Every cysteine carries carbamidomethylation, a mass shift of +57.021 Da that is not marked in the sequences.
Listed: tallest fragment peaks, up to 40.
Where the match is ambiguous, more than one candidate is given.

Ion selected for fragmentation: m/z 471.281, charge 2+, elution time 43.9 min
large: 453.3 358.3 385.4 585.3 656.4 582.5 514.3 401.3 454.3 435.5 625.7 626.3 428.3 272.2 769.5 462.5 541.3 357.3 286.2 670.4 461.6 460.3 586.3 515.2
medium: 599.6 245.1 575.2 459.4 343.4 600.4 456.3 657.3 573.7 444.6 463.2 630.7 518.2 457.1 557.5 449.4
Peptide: TALAALEPR
ID confidence: 0.99
Modified residues: none; Share of listed intensity explained: 48%; Backbone bonds with an ion: 6 of 8; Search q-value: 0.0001; Measured neutral mass: 940.547 Da; Residues whose order the peaks leave open: T1-A2, P8-R9
Peak annotations: 272.2 -> y(2); 286.2 -> b(3); 357.3 -> b(4); 385.4 -> y(7)(2+); 401.3 -> y(3); 428.3 -> b(5); 462.5 -> p-18(2+); 514.3 -> y(4); 515.2 -> y(4) 13C; 541.3 -> b(6); 585.3 -> y(5); 586.3 -> y(5) 13C; 656.4 -> y(6); 657.3 -> y(6) 13C; 670.4 -> b(7); 769.5 -> y(7)

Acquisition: Recorded for this sample: organism: Azotobacter chroococcum; strain: NCIMB 8003; material: cells. Enzymatic digestion was performed using trypsin. These are CID spectra acquired on Orbitrap Fusion. Fragment tolerance: 0.5 m/z.